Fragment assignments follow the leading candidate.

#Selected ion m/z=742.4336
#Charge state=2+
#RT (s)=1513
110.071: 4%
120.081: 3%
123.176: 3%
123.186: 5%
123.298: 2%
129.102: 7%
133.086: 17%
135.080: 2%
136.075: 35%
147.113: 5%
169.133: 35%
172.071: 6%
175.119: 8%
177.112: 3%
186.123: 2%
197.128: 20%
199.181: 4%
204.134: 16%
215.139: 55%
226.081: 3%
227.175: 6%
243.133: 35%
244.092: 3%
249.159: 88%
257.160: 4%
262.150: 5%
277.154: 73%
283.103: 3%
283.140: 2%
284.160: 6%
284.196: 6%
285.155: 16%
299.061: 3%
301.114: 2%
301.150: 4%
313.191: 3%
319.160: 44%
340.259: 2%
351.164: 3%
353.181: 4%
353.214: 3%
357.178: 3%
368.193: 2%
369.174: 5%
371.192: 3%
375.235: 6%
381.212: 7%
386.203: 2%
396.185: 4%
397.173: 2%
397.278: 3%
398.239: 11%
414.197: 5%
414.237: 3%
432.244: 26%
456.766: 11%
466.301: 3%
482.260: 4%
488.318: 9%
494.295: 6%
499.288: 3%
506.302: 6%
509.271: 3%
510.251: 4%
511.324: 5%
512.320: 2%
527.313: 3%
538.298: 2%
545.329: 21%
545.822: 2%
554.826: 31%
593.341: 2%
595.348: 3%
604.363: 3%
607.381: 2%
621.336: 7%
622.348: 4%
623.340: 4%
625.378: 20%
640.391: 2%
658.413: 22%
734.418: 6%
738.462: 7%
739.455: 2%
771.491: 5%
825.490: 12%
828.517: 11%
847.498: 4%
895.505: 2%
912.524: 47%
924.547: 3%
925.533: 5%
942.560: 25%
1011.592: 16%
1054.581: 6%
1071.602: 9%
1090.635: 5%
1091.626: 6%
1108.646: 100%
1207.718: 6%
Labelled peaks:
175.119: y1+
262.150: y2+
375.235: y3+
488.318: y4+
625.378: y5+
738.462: y6+
825.490: y7+
912.524: y8+
456.766: y8++
1011.592: y9+
506.302: y9++
1108.646: y10+
554.826: y10++
1207.718: y11+
604.363: y11++
277.154: b2+
895.505: y8-NH3+
1090.635: y10-H2O+
545.822: y10-H2O++
1091.626: b10-H2O+
249.159: a2+
169.133: int VP-CO
197.128: int VP
199.181: int LI-CO
227.175: int LI
284.160: int PVS
371.192: int PVSS
621.336: int PVSSLH
110.071: immonium H
136.075: immonium Y
Assignment: LYVPVSSLHLISR, probability 0.99
Mods: none; Monoisotopic mass: 1482.8558 Da; Explained intensity: 53%; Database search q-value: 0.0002

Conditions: Three runs acquired in data-dependent mode are present. Peptides were generated by digestion with trypsin. Fragmentation by HCD.